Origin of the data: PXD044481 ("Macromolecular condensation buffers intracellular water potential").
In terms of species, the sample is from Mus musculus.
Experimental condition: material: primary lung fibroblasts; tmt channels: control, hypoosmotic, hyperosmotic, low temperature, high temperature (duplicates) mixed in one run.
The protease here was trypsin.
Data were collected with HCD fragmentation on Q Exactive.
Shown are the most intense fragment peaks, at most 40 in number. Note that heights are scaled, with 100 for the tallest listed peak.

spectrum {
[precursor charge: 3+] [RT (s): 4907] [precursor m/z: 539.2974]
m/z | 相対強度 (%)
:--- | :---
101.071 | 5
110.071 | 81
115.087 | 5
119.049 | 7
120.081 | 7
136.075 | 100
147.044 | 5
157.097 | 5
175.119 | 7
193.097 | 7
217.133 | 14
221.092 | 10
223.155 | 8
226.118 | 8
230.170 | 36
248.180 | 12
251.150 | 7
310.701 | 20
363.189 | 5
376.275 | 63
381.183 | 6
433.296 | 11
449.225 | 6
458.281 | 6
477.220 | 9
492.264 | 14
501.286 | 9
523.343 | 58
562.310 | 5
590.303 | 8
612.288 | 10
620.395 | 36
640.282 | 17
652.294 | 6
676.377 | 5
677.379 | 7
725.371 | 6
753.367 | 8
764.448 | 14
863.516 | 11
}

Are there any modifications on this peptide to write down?
Yes, a TMT 6/10/11-plex tag on K13.

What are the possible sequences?
* YGGPQHIVGSPFK[+229.1629] (prob. 99%)

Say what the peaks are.
- y1 +K[+229.1629], 376.275
- y2 +F, 523.343
- y3 +P, 620.395
- y3^2, 310.701
- y5 +GS, 764.448
- y6 +V, 863.516
- b2 +YG, 221.092
- b6, 640.282
- b7 +I, 753.367
- a2, 193.097
- a6, 612.288
- a7, 725.371
- int. VG, 157.097
- int. HI-28, 223.155
- int. PQ, 226.118
- int. HI, 251.150
- imm(Q), 101.071
- imm(H), 110.071
- imm(F), 120.081
- imm(Y), 136.075
- whole tag, 230.170

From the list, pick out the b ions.
b2, b6 and b7.